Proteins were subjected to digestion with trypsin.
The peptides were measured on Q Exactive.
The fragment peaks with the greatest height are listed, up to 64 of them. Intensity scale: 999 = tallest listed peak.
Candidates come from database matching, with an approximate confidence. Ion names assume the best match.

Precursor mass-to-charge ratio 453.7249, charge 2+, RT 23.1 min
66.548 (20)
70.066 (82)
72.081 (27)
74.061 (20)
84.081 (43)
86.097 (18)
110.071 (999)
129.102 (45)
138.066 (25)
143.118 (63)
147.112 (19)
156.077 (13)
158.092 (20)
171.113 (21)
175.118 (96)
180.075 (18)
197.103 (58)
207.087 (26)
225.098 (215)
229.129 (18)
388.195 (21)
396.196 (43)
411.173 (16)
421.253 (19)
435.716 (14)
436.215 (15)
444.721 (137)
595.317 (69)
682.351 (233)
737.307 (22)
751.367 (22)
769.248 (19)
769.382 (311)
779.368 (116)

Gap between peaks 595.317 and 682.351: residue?
The gap is 87.034, which matches serine (S), residue mass 87.032.

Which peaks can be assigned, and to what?
imm. T at 74.061, imm. H at 110.071, y1-NH3 at 158.092, y1 at 175.118, a2 at 197.103, b2-H2O at 207.087, b2 at 225.098, y2-NH3 at 229.129, precursor-H2O++ at 444.721, y5 at 595.317, y6 at 682.351, y7-H2O at 751.367, y7 at 769.382

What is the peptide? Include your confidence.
{"HSSTFTAR": "99%"}

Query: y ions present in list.
y1, y5, y6 and y7.

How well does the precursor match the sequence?
The theoretical value, m/z 453.7250, yields a relative error of -0.3 ppm.

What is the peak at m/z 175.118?
m/z: 175.118 | Ion: y1 | Description: the last residue (R), charge 1+

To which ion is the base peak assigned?
That's imm. H at m/z 110.071, in other words the immonium ion of histidine.